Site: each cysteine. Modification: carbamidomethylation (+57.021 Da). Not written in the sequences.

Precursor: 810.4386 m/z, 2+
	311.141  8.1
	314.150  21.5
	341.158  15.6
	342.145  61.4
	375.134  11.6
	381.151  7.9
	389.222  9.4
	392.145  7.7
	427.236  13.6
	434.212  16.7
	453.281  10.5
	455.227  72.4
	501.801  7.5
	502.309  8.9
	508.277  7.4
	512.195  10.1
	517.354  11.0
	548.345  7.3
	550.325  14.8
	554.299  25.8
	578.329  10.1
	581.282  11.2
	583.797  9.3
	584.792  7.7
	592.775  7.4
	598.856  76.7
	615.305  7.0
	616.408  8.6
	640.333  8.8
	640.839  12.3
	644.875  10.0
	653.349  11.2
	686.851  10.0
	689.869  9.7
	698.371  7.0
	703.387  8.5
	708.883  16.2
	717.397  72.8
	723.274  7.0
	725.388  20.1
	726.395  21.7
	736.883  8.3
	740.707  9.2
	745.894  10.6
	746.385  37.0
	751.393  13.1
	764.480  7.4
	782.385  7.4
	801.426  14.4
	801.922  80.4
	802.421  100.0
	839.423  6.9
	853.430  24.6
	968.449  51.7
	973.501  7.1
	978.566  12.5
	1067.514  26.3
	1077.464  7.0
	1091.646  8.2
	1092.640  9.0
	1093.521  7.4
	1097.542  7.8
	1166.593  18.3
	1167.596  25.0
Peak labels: 341.16 b3, 616.41 y5, 708.88 y13-NH3^2, 717.40 y13^2, 801.43 precursor-H2O^2, 801.92 precursor-NH3^2, 802.42 precursor-NH3^2 13C, 978.57 y8, 1091.65 y9, 1092.64 y9 13C
Putative peptide: WPGGMLTNFVTIRK - 90%
Calculated mass: 1618.8654 Da
Precursor mass error: -1.7 ppm
Share of listed intensity explained: 28%
Backbone bonds with an ion: 5 of 13
Neutral mass: 1618.863 Da
Residues whose order the peaks leave open: P2-G3, G4-M5, T7-F9, V10-K14

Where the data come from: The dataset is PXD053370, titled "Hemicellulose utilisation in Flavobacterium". Sample organism: Flavobacterium sp. F52. The sample: material: whole cells; medium: minimal A medium with glucose. Proteolysis was carried out with trypsin. Acquisition instrument: Orbitrap Fusion.